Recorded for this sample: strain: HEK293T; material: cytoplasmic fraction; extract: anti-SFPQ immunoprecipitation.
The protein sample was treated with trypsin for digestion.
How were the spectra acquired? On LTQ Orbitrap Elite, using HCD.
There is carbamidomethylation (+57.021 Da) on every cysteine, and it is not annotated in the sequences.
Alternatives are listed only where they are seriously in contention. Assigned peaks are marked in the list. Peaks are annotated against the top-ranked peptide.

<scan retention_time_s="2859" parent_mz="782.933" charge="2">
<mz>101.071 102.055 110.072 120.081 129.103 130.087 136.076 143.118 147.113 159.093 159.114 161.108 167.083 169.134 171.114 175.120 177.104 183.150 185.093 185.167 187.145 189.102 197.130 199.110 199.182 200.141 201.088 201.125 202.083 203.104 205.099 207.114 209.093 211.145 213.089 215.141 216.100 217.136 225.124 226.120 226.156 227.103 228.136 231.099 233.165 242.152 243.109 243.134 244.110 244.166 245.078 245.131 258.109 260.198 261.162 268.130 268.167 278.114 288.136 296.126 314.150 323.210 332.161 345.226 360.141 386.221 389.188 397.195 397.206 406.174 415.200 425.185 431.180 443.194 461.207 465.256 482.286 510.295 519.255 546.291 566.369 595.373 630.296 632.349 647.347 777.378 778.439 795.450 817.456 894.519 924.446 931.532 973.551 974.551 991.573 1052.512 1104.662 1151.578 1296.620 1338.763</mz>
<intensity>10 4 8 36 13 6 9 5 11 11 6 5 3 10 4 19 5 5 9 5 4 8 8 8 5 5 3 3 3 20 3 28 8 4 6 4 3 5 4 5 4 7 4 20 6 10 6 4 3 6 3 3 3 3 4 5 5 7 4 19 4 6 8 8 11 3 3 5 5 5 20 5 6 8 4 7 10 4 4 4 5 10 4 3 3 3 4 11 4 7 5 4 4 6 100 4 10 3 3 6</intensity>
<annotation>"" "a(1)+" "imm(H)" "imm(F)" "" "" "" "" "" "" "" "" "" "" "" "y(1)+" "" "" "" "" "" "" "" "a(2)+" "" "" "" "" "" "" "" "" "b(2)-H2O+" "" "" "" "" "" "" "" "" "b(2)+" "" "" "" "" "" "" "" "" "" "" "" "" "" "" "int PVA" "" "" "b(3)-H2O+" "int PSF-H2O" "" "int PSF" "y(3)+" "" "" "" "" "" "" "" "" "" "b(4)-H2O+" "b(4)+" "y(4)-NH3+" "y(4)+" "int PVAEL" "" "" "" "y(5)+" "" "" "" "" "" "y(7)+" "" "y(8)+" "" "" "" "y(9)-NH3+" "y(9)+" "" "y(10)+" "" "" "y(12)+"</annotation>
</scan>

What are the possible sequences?
EPSFLPVAELHGLR (prob. 99%)

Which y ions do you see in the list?
y1, y3, y4, y5, y7, y8, y9, y10 and y12.

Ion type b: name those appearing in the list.
b2 and b4.

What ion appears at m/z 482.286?
Assignment for m/z 482.286: y(4)+, i.e. the last 4 residues (HGLR), charge 1+.

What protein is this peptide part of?
Genetic suppressor element 1 (GSE1, Q14687), residues 405 to 418.